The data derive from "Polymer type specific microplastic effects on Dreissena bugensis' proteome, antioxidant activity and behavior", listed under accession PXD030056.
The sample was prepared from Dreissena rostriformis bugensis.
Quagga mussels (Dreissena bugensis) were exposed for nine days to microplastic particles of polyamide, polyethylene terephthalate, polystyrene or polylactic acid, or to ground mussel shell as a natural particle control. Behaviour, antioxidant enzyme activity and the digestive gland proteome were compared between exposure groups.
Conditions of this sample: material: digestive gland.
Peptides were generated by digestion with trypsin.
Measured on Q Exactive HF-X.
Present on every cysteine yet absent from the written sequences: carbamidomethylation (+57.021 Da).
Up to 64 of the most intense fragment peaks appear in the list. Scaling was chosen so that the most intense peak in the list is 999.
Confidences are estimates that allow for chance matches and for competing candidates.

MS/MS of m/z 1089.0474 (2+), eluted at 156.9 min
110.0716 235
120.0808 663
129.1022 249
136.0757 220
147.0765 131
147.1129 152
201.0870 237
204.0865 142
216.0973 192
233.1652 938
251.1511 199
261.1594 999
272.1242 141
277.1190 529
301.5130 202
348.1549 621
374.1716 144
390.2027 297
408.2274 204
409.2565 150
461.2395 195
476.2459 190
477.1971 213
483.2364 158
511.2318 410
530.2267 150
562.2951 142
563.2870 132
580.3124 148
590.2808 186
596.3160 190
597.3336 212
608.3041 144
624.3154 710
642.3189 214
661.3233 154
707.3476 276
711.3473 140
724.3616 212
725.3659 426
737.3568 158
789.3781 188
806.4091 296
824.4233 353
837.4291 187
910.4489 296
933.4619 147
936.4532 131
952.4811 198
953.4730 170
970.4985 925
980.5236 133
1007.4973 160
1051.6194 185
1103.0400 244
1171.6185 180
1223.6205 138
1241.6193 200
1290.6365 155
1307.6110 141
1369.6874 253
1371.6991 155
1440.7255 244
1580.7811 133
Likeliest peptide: FLFEAEAGAASIPFEHLTVQ
Confidence in the match: 0.99
Precursor error: -1.8 ppm
Bond coverage: 10 of 19
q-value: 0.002
Measured neutral mass: 2176.080 Da
Order not shown by the fragments: F1-L2, E4-A5, G8-A9, S11-I12, P13-E15, H16-V19
What each peak is: imm H 110.0716, imm F 120.0808, y1 147.0765, a2 233.1652, b2 261.1594, internal AEA 272.1242, internal FEA 348.1549, internal PFE 374.1716, internal LFE 390.2027, b3 408.2274, internal LFEA 461.2395, internal FEAE 477.1971, internal PFEH 511.2318, y5-NH3 580.3124, y5 597.3336, b5 608.3041, internal PFEHL 624.3154, internal PFEHLT 725.3659, b6 737.3568, b9 936.4532, y8-H2O 952.4811, y8-NH3 953.4730, y8 970.4985, b10 1007.4973, y11-H2O 1223.6205, y13 1369.6874, y14 1440.7255, b15 1580.7811